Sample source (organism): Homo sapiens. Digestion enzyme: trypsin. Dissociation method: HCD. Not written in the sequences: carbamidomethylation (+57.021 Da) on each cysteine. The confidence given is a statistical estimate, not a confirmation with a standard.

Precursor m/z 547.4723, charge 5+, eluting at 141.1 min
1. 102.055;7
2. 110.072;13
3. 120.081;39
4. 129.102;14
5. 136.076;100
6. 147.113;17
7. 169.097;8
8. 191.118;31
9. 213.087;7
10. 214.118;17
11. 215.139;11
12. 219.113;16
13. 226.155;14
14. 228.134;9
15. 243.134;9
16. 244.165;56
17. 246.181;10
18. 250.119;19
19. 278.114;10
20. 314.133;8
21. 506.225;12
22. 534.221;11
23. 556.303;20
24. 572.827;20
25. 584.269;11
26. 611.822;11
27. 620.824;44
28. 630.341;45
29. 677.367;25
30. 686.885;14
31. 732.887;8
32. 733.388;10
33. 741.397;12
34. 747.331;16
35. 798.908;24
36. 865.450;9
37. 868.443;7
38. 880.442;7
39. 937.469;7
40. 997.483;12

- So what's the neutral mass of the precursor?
  2732.325 Da, found by subtracting 1.00728 from the m/z and multiplying the difference by 5.

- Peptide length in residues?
  A total of 23 residues.

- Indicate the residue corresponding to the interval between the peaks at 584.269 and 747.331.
  Difference 163.062, in line with tyrosine (Y) (residue mass 163.063).

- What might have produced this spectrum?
  VNPDTGYINYDQLEENARLFHPK (prob. 0.99)

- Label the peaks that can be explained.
  102.06  immonium E
110.07  immonium H
120.08  immonium F
129.10  y1-H2O
136.08  immonium Y
147.11  y1
191.12  y3^2
213.09  internal PD
214.12  b2
215.14  internal LE-CO
226.16  y2-H2O
228.13  internal IN
243.13  internal LE
244.17  y2
250.12  internal NY-CO
278.11  internal NY
314.13  internal PDT
506.23  internal INYD
534.22  internal PDTGY
556.30  y9^2
584.27  b6
611.82  y10-H2O^2
620.82  y10^2
677.37  y11^2
732.89  y12-NH3^2
733.39  y12-NH3^2 13C
741.40  y12^2
747.33  b7
798.91  y13^2
880.44  y14^2
937.47  y15^2